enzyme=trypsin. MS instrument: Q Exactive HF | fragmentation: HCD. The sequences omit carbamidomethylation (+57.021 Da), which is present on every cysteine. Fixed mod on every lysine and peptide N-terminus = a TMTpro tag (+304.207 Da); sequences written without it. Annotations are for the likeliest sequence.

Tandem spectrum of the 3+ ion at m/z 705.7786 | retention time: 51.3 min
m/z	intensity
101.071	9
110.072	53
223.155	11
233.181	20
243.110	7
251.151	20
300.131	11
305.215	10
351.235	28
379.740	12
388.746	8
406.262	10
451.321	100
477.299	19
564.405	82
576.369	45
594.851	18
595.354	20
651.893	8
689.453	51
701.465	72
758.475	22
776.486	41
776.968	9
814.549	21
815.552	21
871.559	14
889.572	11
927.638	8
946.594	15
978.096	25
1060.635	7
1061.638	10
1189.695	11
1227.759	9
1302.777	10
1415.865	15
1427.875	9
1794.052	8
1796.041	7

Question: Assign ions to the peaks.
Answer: 451.32 is y1, 564.41 is y2, 701.47 is y3, 351.24 is y3(2+), 814.55 is y4, 927.64 is y5, 406.26 is b1, 477.30 is b2, 576.37 is b3, 689.45 is b4, 776.49 is b5, 889.57 is b6, 946.59 is b7, 1060.64 is b8, 758.48 is b5-18, 871.56 is b6-18, 223.16 is internal LH-28, 243.11 is internal NQ, 251.15 is internal LH, 300.13 is internal GNQ, 101.07 is Q immonium, 110.07 is H immonium, 305.22 is intact tag, 815.55 is y4 iso1, 1061.64 is b8 iso1

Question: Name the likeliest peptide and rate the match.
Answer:
1. TAVISIGNQLLHLK [99%]

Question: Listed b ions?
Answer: b1, b2, b3, b4, b5, b6, b7 and b8.

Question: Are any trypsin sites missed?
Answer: There are none.

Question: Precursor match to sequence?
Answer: The theoretical m/z is 705.7764, which gives an error of +3.2 ppm.